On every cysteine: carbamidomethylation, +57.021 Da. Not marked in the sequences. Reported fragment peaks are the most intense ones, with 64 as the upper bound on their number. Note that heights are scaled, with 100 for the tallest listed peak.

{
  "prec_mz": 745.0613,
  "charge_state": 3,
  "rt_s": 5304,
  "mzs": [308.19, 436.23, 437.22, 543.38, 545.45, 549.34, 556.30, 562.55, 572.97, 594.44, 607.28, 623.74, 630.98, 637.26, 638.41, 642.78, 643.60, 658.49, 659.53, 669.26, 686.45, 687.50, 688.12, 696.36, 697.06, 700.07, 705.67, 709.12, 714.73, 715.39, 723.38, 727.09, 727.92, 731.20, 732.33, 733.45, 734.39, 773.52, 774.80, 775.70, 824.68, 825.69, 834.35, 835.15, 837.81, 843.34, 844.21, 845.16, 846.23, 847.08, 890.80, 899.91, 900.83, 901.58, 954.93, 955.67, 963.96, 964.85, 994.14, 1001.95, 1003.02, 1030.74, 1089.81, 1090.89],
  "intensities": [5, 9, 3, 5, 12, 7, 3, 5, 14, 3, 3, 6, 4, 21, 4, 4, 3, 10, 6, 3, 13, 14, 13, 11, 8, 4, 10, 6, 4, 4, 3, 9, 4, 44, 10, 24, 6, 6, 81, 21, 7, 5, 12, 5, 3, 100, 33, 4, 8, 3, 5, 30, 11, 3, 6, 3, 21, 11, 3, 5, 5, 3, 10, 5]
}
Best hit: unassigned

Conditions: The sample material stems from Homo sapiens. Sample details: material: carotid atherosclerotic plaque tissue; clinical group: carotid atherosclerosis; method: SDS-PAGE in-gel tryptic digest, label-free LC-MS/MS; fraction: gel band 2. The protease here was trypsin. Fragmentation was carried out by CID. Fragments were measured at unit resolution, so match them within 0.5 m/z.